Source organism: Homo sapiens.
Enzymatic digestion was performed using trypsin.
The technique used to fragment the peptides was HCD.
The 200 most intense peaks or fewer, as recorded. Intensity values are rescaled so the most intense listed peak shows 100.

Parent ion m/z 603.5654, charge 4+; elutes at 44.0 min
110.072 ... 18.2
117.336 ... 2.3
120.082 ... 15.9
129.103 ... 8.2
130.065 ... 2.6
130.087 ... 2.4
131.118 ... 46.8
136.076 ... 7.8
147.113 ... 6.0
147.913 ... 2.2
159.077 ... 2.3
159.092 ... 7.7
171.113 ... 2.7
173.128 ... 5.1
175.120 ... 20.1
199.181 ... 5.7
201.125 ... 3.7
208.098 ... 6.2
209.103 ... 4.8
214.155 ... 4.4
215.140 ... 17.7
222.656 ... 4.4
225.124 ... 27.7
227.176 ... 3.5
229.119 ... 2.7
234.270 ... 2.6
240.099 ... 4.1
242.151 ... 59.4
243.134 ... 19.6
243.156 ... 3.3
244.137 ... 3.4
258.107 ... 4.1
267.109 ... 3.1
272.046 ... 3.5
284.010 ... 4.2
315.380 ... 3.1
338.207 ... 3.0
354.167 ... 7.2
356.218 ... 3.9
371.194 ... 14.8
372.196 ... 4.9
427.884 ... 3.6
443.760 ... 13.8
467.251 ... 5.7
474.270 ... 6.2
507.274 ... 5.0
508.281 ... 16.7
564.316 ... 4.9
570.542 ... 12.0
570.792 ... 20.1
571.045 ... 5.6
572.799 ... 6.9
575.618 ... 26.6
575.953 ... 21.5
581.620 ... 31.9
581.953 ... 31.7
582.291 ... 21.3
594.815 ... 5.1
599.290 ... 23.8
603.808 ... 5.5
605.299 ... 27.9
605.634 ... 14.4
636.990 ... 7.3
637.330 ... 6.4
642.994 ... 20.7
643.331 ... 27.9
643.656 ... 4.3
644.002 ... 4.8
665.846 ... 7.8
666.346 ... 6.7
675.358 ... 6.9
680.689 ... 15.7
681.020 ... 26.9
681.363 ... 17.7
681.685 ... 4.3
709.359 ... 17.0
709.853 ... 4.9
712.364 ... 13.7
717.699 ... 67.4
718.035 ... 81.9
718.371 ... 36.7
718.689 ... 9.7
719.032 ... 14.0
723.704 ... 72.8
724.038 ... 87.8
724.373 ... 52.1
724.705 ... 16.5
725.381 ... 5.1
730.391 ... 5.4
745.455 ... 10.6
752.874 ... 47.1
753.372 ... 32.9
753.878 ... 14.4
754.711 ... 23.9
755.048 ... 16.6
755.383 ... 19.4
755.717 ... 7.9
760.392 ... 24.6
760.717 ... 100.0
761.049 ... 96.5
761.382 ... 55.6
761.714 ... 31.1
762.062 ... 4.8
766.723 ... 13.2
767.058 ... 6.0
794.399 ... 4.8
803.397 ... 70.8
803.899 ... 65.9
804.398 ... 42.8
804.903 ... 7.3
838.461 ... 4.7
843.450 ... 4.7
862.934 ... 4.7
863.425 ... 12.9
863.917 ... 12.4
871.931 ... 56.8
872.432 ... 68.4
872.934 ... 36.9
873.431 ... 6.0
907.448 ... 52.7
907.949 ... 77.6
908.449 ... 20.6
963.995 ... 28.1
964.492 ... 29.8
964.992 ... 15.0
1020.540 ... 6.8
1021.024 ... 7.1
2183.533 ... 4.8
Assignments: y1 +R = 175.120 | y3++ +LR = 222.656 | y7++ = 443.760 | y8++ +E = 508.281 | y9++ +E = 572.799 | y10++ +W = 665.846 | y11++ +S = 709.359 | y12++ +S = 752.874 | y13++ +T = 803.397 | y14++ +H = 871.931 | y14+++ = 581.620 | y15++ +A = 907.448 | y15+++ = 605.299 | y16++ +L = 963.995 | y16+++ = 642.994 | y17++ +L = 1020.540 | y17+++ = 680.689 | y18+++ +E = 723.704 | b2 +LQ = 242.151 | b3 +E = 371.194 | y13-H2O++ = 794.399 | b2-NH3 = 225.124 | b3-NH3 = 354.167 | b4-NH3 = 467.251 | a2 = 214.155 | int. LL-CO = 199.181 | int. AH = 209.103 | int. EL-CO = 215.140 | int. LL = 227.176 | int. QE-H2O = 240.099 | int. EL = 243.134 | int. QE = 258.107 | int. ELL-H2O = 338.207 | int. ELL = 356.218 | imm. H = 110.072 | imm. W = 159.092 | b2 iso1 = 243.156 | int. EL iso1 = 244.137 | b3 iso1 = 372.196 | y14+++ iso1 = 581.953 | y14+++ iso2 = 582.291 | y15+++ iso1 = 605.634 | y16+++ iso1 = 643.331 | y10++ iso1 = 666.346 | y17+++ iso1 = 681.020 | y18+++ iso1 = 724.038 | y18+++ iso2 = 724.373 | y18+++ iso3 = 724.705 | y12++ iso1 = 753.372 | y12++ iso2 = 753.878 | y13++ iso1 = 803.899 | y13++ iso2 = 804.398 | y13++ iso3 = 804.903 | y14++ iso1 = 872.432 | y14++ iso2 = 872.934 | y14++ iso3 = 873.431 | y15++ iso1 = 907.949 | y15++ iso2 = 908.449 | y16++ iso1 = 964.492 | y16++ iso2 = 964.992
Sequence: LQELLAHTSSWEEELAELRR via the M+1 peak, probability 90%
PTMs: none
Monoisotopic mass: 2409.2288 Da
Share of listed intensity explained: 59%
Protein match: FYVE and coiled-coil domain-containing protein 1 (FYCO1, Q9BQS8)
Residues: 473-492
Species: Homo sapiens
Observed mass: 2410.232 Da (M+1 peak)